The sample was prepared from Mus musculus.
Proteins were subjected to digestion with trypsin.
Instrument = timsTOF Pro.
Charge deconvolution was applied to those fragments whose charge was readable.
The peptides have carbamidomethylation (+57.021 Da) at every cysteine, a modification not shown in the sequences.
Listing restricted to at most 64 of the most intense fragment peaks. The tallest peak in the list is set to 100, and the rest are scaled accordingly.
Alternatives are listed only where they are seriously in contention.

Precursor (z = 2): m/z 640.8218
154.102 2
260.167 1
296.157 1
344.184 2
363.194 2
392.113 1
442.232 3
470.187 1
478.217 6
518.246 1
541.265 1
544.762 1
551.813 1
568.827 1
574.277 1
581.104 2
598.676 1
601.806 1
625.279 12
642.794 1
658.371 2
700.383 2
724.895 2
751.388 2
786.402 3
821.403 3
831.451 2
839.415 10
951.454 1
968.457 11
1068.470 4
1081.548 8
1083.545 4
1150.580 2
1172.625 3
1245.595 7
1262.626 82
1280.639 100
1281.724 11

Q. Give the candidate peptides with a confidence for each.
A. QALEK[hydroxyisobutyryl]FDESK
Est. probability: 90%

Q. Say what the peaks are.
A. 296.16: b3-NH3, 363.19: y3, 442.23: b4, 478.22: y4, 541.27: y8++, 625.28: y5, 786.40: b6-NH3, 821.40: y6-H2O, 839.42: y6, 968.46: y7, 1081.55: y8, 1280.64: p

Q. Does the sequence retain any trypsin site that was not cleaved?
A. It has none.

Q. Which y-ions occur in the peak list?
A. y3, y4, y5, y6, y7 and y8.